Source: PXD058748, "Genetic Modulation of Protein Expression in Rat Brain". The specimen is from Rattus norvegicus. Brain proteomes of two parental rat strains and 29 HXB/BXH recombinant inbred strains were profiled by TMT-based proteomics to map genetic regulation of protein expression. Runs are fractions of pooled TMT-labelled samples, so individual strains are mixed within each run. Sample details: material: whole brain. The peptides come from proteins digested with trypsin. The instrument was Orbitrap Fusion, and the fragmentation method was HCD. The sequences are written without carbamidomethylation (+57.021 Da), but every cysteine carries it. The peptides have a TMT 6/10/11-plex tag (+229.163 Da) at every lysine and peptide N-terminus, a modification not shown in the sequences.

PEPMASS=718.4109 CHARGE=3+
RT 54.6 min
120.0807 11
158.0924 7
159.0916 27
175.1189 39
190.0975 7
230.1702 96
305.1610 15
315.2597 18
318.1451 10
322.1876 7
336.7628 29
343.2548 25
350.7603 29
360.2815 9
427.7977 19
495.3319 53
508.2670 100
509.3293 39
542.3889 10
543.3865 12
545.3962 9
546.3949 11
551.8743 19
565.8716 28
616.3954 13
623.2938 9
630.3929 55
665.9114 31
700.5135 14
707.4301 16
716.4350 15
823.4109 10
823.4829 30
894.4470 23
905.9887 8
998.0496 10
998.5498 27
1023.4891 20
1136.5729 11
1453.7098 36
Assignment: LKPGYLEATVDWFR
Estimated probability: 0.99
Elemental formula: C97[13C]8H159N21[15N]2O25
Theoretical neutral mass: 2152.2087 Da
Bond coverage: 12 of 13
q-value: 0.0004
Protein match: inorganic diphosphatase (Ppa1, Q499R7)
Protein's organism: Rattus norvegicus
Residues whose order the peaks leave open: P3-G4
Fragment matches: 175.12 y1 | 322.19 y2 | 508.27 y3 | 623.29 y4 | 823.41 y6 | 894.45 y7 | 1023.49 y8 | 1136.57 y9 | 1453.71 y12 | 905.99 y13 2+ | 343.25 b1 | 700.51 b2 | 350.76 b2 2+ | 427.80 b4 2+ | 509.33 b5 2+ | 565.87 b6 2+ | 630.39 b7 2+ | 665.91 b8 2+ | 716.44 b9 2+ | 823.48 b11 2+ | 158.09 y1-NH3 | 305.16 y2-NH3 | 707.43 b9-H2O 2+ | 315.26 a1 | 318.15 int. PGY | 120.08 F immonium | 159.09 W immonium | 230.17 cleaved tag